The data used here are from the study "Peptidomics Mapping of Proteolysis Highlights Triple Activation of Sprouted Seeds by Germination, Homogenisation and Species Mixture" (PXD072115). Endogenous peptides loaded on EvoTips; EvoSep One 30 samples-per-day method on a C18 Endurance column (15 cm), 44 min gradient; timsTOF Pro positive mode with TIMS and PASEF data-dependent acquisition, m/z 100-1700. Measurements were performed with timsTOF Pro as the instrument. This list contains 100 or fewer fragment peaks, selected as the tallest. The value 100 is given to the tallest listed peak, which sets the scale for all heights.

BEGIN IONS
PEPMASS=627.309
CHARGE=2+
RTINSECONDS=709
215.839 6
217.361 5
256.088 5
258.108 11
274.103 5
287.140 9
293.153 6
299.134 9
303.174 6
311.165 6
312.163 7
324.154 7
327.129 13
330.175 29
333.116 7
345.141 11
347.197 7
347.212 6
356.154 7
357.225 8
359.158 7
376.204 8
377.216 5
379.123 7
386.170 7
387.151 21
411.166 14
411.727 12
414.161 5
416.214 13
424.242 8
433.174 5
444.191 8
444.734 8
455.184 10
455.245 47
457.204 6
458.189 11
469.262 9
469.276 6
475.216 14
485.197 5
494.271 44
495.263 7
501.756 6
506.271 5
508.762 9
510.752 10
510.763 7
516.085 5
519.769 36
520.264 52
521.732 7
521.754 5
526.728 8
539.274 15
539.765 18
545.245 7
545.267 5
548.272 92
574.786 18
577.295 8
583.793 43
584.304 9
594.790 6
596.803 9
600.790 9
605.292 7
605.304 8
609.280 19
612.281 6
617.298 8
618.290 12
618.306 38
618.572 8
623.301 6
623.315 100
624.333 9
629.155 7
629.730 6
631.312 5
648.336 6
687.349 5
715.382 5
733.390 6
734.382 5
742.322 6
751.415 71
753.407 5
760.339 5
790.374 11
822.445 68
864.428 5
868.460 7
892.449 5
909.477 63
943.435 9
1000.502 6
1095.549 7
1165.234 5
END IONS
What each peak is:
mz,ion
347.197,y3
494.271,y4
623.315,y5
751.415,y6
376.204,y6++
822.445,y7
411.727,y7++
909.477,y8
455.245,y8++
519.769,y9++
1095.549,y10
548.272,y10++
583.793,y11++
345.141,b4
631.312,b7
760.339,b8
330.175,y3-NH3
605.304,y5-H2O
733.390,y6-H2O
734.382,y6-NH3
892.449,y8-NH3
510.763,y9-H2O++
539.274,y10-H2O++
539.765,y10-NH3++
574.786,y11-H2O++
327.129,b4-H2O
414.161,b5-H2O
485.197,b6-H2O
742.322,b8-H2O
618.306,prec-H2O++
258.108,AGE internal
274.103,GES internal
416.214,ESAK internal
ID: SAGESAKEFTAR
Probability correct: 0.99
Not ruled out: -
Elemental formula: C52H84N16O20; Calculated monoisotopic mass: 1252.6048 Da; Source protein: Seed biotin-containing protein SBP65 (LOC101504303, A0A1S2XET4); Residues: 416-427; Order not shown by the fragments: T10-R12